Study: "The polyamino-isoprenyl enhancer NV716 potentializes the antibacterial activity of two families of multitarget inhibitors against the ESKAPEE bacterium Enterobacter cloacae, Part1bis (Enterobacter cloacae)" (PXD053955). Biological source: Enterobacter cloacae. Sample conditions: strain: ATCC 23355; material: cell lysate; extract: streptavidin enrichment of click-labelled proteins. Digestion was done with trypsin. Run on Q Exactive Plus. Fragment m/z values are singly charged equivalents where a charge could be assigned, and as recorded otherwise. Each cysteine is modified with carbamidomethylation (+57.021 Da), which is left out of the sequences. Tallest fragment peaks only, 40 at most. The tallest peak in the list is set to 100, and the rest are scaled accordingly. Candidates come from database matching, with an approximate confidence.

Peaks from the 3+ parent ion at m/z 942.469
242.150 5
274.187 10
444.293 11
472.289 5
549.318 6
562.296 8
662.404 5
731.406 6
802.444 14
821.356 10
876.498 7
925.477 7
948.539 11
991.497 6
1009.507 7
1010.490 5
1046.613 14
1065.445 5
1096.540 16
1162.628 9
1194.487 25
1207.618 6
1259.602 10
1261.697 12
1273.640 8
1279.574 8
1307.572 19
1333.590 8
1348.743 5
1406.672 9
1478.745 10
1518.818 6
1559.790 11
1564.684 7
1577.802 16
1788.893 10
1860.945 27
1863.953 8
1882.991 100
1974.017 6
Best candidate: PGWVEHDPM(ox)EIWASQSSTLVEVLAK [0.90]
Mods: oxidation on M9
Calculated monoisotopic mass: 2824.3742 Da
Source protein: Glycerol kinase (glpK, A0ABD0BJI0)
Position in protein: 43-67
Protein's organism: Enterobacter cloacae
Observed mass: 2824.385 Da
Order not fixed by the main ion series: P1-D7, P8-M9, W12-A13, S14-Q15, S16-K25
What each peak is:
242.150 5 ?
274.187 10 ?
444.293 11 ?
472.289 5 ?
549.318 6 ?
562.296 8 ?
662.404 5 ?
731.406 6 ?
802.444 14 ?
821.356 10 b7
876.498 7 ?
925.477 7 ?
948.539 11 ?
991.497 6 ?
1009.507 7 ?
1010.490 5 ?
1046.613 14 y10
1065.445 5 b9
1096.540 16 ?
1162.628 9 ?
1194.487 25 b10
1207.618 6 ?
1259.602 10 ?
1261.697 12 y12
1273.640 8 ?
1279.574 8 a11
1307.572 19 b11
1333.590 8 ?
1348.743 5 ?
1406.672 9 ?
1478.745 10 ?
1518.818 6 y14
1559.790 11 ?
1564.684 7 b13
1577.802 16 ?
1788.893 10 ?
1860.945 27 ?
1863.953 8 ?
1882.991 100 ?
1974.017 6 ?